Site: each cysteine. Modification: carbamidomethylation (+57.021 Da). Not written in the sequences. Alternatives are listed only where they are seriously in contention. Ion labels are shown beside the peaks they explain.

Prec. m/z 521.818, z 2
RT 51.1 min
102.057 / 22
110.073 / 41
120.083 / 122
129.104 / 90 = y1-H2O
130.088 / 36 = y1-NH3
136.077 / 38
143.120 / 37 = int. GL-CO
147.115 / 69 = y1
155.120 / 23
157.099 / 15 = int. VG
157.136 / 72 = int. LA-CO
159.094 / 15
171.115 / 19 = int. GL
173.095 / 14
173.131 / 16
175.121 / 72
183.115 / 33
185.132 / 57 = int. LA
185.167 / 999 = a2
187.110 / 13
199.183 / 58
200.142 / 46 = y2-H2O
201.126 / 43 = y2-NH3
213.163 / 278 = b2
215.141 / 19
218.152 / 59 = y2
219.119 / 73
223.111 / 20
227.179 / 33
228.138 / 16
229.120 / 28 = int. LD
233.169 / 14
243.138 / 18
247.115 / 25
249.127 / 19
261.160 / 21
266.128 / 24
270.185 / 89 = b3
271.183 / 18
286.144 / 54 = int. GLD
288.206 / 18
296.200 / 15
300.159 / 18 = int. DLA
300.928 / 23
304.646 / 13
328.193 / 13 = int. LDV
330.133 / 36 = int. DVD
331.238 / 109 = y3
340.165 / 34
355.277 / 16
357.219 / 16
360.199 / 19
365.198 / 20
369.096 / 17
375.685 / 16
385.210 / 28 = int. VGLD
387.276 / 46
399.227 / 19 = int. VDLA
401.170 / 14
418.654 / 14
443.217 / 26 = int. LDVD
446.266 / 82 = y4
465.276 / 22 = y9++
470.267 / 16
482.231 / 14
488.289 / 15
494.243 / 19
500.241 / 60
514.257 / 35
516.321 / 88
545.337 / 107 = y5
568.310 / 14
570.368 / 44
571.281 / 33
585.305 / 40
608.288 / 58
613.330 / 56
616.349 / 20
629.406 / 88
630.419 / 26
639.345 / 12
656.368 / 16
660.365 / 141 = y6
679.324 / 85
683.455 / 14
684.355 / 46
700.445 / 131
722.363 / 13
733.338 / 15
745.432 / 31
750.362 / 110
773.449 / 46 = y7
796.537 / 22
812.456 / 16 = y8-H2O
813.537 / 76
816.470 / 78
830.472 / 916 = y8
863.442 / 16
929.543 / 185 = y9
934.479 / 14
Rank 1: IVGLDVDLAK (confidence 0.99)
PTMs: none; Calculated monoisotopic mass: 1041.6070 Da; Share of listed intensity explained: 61%; Cleavages seen: 9 of 9; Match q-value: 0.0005; From protein: Amino acid ABC transporter substrate-binding protein (RAK27_16345, A0AAW9JY36); Neutral mass: 1041.621 Da; Residues whose order the peaks leave open: none
Probably mixed in: HQVENAALALEVLR [z=3] - 175.12 y1 | 266.13 b2 | 288.21 y2 | 365.20 b3 | 387.28 y3 | 494.24 b4 | 516.32 y4 | 608.29 b5 | 629.41 y5 | 679.32 b6 | 700.45 y6 | 750.36 b7 | 863.44 b8

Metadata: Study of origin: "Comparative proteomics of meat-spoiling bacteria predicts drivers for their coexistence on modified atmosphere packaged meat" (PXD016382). Sample details: material: bacterial cells; medium: meat simulation medium; time: exponential growth phase. The protein sample was treated with trypsin for digestion. Acquisition details: instrument Q Exactive HF-X, fragmentation HCD.